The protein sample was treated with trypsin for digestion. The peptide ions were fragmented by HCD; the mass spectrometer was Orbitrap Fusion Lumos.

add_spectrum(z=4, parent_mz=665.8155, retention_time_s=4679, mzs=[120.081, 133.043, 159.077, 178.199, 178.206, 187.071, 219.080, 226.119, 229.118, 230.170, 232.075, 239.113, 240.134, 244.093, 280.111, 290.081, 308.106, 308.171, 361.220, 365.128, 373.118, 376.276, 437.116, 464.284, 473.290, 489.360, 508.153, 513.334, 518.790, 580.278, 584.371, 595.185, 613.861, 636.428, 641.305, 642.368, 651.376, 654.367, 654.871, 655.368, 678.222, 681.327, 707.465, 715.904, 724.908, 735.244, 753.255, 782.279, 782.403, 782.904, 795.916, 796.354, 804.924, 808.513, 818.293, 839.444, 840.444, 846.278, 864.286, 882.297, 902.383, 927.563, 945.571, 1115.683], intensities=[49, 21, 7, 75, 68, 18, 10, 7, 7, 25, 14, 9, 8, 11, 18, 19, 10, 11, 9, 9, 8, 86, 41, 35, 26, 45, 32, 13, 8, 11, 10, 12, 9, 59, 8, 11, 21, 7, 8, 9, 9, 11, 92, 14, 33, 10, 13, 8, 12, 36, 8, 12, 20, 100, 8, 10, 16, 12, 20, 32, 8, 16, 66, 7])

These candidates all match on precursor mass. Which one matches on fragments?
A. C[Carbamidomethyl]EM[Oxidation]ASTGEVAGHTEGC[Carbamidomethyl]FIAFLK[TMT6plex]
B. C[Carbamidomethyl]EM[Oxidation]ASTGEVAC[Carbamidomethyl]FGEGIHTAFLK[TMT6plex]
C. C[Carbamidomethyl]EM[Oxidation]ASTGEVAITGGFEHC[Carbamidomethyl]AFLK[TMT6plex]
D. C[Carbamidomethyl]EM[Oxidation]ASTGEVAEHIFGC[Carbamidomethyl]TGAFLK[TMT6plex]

Select B (C[Carbamidomethyl]EM[Oxidation]ASTGEVAC[Carbamidomethyl]FGEGIHTAFLK[TMT6plex]). Per candidate, the matched b and y ions number 12 for A, 18 for B, 12 for C and 12 for D.

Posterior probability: 99%
Assigned peaks:
376.276 y1 +K[TMT6plex]
489.360 y2 +L
636.428 y3 +F
707.465 y4 +A
808.513 y5 +T
945.571 y6 +H
473.290 y6 2+
1115.683 y8 +GI
651.376 y10 2+ +GE
724.908 y11 2+ +F
804.924 y12 2+ +C[Carbamidomethyl]
840.444 y13 2+ +A
290.081 b2 +C[Carbamidomethyl]E
437.116 b3 +M[Oxidation]
508.153 b4 +A
595.185 b5 +S
753.255 b7 +TG
882.297 b8 +E
927.563 y6-H2O
464.284 y6-H2O 2+
613.861 y9-H2O 2+
642.368 y10-H2O 2+
715.904 y11-H2O 2+
795.916 y12-H2O 2+
373.118 b3-CH4SO
678.222 b6-H2O
735.244 b7-H2O
818.293 b8-CH4SO
864.286 b8-H2O
133.043 a1
159.077 int. AS
187.071 int. GE
219.080 int. M[Oxidation]A
229.118 int. EV
232.075 int. AC[Carbamidomethyl]
239.113 int. HT
244.093 int. GEG
280.111 int. C[Carbamidomethyl]F-CO
308.106 int. C[Carbamidomethyl]F
308.171 int. GIH
365.128 int. C[Carbamidomethyl]FG
120.081 imm(F)
230.170 cleaved tag